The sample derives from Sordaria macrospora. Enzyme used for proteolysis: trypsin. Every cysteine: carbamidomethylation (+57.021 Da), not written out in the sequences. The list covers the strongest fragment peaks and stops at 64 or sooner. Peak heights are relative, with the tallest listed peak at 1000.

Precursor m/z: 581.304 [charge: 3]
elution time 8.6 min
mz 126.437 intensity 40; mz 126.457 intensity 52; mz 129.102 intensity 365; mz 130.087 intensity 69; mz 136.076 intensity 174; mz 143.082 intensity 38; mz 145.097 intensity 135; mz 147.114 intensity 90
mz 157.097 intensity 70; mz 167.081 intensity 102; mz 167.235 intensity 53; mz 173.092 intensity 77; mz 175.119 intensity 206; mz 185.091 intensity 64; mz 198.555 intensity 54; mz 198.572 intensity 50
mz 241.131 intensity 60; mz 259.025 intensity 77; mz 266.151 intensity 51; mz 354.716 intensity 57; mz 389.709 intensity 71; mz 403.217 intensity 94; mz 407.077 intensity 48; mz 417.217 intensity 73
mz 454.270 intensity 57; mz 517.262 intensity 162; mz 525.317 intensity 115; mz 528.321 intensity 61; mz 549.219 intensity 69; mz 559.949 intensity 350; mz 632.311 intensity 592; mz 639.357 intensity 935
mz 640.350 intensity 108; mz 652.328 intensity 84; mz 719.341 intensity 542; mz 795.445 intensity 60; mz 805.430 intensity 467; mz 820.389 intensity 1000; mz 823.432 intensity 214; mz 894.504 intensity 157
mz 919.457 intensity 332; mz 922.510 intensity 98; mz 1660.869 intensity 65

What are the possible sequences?
1. TRPVANPSVTSGSANQR	99%

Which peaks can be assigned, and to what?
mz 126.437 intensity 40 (n/a); mz 126.457 intensity 52 (n/a); mz 129.102 intensity 365 (n/a); mz 130.087 intensity 69 (n/a); mz 136.076 intensity 174 (n/a); mz 143.082 intensity 38 (n/a); mz 145.097 intensity 135 (n/a); mz 147.114 intensity 90 (n/a)
mz 157.097 intensity 70 (int PS-CO); mz 167.081 intensity 102 (int PS-H2O); mz 167.235 intensity 53 (n/a); mz 173.092 intensity 77 (n/a); mz 175.119 intensity 206 (y1); mz 185.091 intensity 64 (int PS); mz 198.555 intensity 54 (n/a); mz 198.572 intensity 50 (n/a)
mz 241.131 intensity 60 (b2-NH3); mz 259.025 intensity 77 (n/a); mz 266.151 intensity 51 (n/a); mz 354.716 intensity 57 (n/a); mz 389.709 intensity 71 (n/a); mz 403.217 intensity 94 (b8-H2O++); mz 407.077 intensity 48 (n/a); mz 417.217 intensity 73 (y3)
mz 454.270 intensity 57 (b4); mz 517.262 intensity 162 (n/a); mz 525.317 intensity 115 (b5); mz 528.321 intensity 61 (n/a); mz 549.219 intensity 69 (n/a); mz 559.949 intensity 350 (n/a); mz 632.311 intensity 592 (y6); mz 639.357 intensity 935 (b6)
mz 640.350 intensity 108 (n/a); mz 652.328 intensity 84 (n/a); mz 719.341 intensity 542 (y7); mz 795.445 intensity 60 (a8); mz 805.430 intensity 467 (b8-H2O); mz 820.389 intensity 1000 (y8); mz 823.432 intensity 214 (b8); mz 894.504 intensity 157 (n/a)
mz 919.457 intensity 332 (y9); mz 922.510 intensity 98 (b9); mz 1660.869 intensity 65 (n/a)